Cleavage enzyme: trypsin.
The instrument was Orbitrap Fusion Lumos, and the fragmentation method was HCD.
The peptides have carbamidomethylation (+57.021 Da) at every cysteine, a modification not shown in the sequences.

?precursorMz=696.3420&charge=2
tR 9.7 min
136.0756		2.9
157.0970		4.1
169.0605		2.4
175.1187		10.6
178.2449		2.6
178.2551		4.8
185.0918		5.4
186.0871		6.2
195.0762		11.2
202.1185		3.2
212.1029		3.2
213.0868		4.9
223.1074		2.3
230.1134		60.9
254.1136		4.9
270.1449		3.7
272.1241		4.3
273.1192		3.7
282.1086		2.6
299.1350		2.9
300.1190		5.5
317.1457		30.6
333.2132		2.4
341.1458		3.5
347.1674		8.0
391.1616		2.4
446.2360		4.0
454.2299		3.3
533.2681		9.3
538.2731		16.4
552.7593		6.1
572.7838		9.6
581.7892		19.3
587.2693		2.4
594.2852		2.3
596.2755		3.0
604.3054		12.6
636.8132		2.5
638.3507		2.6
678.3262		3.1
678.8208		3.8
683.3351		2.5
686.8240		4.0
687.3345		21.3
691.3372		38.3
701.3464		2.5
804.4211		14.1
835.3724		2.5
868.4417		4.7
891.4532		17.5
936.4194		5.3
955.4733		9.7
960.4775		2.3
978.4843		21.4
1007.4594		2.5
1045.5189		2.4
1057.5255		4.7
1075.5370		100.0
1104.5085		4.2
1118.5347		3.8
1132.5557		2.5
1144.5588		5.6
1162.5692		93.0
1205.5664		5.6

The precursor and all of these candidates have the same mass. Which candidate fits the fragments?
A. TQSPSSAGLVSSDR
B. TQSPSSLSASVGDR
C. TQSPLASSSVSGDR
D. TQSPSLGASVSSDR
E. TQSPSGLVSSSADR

B (TQSPSSLSASVGDR). Matched ions (b and y): 11 for A, 17 for B, 11 for C, 10 for D and 10 for E.

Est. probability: 99%
Ion assignments: 157.0970 (int. VG); 175.1187 (y1); 185.0918 (int. SP); 202.1185 (a2); 212.1029 (b2-H2O); 213.0868 (b2-NH3); 230.1134 (b2); 254.1136 (int. SPS-H2O); 272.1241 (int. SPS); 273.1192 (y2-NH3); 299.1350 (b3-H2O); 300.1190 (b3-NH3); 317.1457 (b3); 347.1674 (y3); 446.2360 (y4); 533.2681 (y5); 538.2731 (y11++); 572.7838 (y12-H2O++); 581.7892 (y12++); 604.3054 (y6); 636.8132 (y13-H2O++); 683.3351 (b7-H2O); 687.3345 (p-H2O++); 691.3372 (y7); 701.3464 (b7); 804.4211 (y8); 891.4532 (y9); 960.4775 (y10-H2O); 978.4843 (y10); 1045.5189 (b11); 1057.5255 (y11-H2O); 1075.5370 (y11); 1144.5588 (y12-H2O); 1162.5692 (y12)